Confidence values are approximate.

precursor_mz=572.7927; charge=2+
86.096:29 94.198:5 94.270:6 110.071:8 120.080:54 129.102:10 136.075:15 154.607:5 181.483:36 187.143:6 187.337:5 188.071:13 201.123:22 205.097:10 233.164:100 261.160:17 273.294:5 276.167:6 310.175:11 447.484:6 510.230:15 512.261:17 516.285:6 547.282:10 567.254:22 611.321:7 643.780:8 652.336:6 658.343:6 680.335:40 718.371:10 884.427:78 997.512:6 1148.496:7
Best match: FISADVHGIW
Certainty: near certain
Alternatives: -
Mods: none
Molecular formula: C55H77N13O14
Precursor mass error: -0.4 ppm
Bond coverage: 4 of 9
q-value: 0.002
Protein: Ubiquitin-like modifier-activating enzyme 6 (UBA6, A0AVT1)
Protein positions: 183-192
Observed mass: 1143.571 Da
Identified fragments:
233.164: a2
884.427: y8
120.080: imm F
86.096: imm L/I
201.123: internal IS
512.261: y4
261.160: b2
205.097: y1
110.071: imm H
997.512: y9

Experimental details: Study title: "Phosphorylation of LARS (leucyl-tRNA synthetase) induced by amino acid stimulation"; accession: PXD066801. Sample organism: Homo sapiens. Sample conditions: strain: HEK293T; material: cells; genotype: overexpression of FLAG-tagged LARS; extract: anti-FLAG affinity purification, in-gel digest of LARS band. Proteolysis was carried out with trypsin. The measurements were made on Orbitrap Eclipse.